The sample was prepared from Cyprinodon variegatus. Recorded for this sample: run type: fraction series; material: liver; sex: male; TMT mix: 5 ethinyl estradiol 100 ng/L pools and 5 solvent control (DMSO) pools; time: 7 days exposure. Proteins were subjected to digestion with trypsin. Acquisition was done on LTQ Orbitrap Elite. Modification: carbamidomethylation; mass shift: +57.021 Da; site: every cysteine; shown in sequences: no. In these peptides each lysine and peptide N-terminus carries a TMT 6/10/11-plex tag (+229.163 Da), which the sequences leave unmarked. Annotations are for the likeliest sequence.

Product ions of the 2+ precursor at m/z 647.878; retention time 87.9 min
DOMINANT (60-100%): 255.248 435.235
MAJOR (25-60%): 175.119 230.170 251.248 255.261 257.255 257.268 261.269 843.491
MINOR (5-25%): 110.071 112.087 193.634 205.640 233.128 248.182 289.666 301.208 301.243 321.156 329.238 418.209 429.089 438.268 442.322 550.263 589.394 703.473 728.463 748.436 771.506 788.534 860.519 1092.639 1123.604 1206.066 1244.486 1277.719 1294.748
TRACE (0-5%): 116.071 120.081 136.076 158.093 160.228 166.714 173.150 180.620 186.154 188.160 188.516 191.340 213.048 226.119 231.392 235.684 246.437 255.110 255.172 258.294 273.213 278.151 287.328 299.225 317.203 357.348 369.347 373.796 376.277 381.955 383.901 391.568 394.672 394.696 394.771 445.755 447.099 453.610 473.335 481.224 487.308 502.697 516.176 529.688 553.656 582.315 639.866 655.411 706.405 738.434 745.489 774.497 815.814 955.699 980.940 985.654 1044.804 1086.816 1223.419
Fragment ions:
y1 +R: 175.119
y3 +PY: 435.235
y4 +D: 550.263
b1 +V: 329.238
b2 +I: 442.322
b3 +F: 589.394
b4 +R: 745.489
b5 +D: 860.519
y1-NH3: 158.093
y2-NH3: 321.156
y3-NH3: 418.209
b4-NH3: 728.463
b5-NH3: 843.491
a1: 301.243
prec: 1294.748
imm R-NH3: 112.087
imm F: 120.081
imm Y: 136.076
cleaved tag: 230.170
Candidates: {"VIFRDPYR": "98%"}
Modifications: only the fixed ones | Monoisotopic mass: 1293.7396 Da | Share of listed intensity explained: 38% | Bonds covered: 6 of 7 | Taxon: Cyprinodon variegatus | Precursor neutral mass: 1293.741 Da